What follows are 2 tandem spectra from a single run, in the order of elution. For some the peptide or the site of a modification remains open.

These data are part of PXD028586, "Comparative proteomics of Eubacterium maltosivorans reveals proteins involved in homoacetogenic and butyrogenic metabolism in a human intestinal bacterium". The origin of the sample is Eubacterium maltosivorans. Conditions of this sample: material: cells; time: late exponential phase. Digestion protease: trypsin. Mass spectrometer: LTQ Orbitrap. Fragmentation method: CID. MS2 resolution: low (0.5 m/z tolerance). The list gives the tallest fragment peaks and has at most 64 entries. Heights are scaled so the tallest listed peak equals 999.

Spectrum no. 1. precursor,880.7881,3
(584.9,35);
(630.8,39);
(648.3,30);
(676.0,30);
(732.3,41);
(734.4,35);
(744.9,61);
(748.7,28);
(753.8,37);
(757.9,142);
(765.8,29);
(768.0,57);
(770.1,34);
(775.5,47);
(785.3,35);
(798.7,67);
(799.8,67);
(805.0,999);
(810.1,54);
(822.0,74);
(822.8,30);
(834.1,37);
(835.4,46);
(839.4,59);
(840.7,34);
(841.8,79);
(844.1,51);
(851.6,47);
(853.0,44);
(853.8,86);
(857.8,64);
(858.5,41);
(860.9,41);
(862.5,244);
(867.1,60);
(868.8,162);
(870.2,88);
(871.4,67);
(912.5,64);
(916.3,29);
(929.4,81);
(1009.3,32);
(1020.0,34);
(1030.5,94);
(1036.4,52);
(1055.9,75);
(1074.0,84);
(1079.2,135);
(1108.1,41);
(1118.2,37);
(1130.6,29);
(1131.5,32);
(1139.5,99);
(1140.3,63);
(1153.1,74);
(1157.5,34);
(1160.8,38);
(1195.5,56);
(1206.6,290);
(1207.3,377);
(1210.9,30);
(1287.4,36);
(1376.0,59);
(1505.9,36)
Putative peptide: QVPGTSNVEVDPETGVLIRDGIESK picked at isotope +1, probability 75%
Fragment ions: y6 648.3, y14++ 757.9, y23+++ 805.0, b9 912.5, y17++ 929.4, y9 1030.5, b21-NH3++ or b21-H2O++ 1074.0, y20++ 1079.2, b22++ 1139.5, y23++ 1206.6

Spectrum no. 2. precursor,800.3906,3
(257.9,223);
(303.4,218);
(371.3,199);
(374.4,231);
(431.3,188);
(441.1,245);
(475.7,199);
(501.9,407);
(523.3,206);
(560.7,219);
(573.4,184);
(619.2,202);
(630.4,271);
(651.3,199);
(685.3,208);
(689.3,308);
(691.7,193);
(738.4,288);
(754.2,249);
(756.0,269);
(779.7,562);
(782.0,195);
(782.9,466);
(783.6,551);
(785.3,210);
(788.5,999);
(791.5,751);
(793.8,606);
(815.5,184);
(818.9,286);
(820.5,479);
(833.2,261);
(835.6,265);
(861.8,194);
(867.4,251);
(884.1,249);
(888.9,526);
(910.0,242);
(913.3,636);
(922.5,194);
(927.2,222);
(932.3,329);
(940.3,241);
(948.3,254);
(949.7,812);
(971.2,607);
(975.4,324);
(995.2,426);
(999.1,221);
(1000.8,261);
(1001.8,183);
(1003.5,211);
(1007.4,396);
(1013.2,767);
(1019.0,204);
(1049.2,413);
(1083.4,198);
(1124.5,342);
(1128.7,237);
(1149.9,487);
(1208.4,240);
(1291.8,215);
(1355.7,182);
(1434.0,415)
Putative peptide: TFVQSESEVAAINMVYGAAGAGAR, probability 90%
Fragment ions: y3 303.4, y4 374.4, y5 431.3, y7 573.4, y8 630.4, b13++ 689.3, b7 779.7, y9 793.8, b18++ 949.7, b9 1007.4, b21++ 1049.2, y23++ or b11 1149.9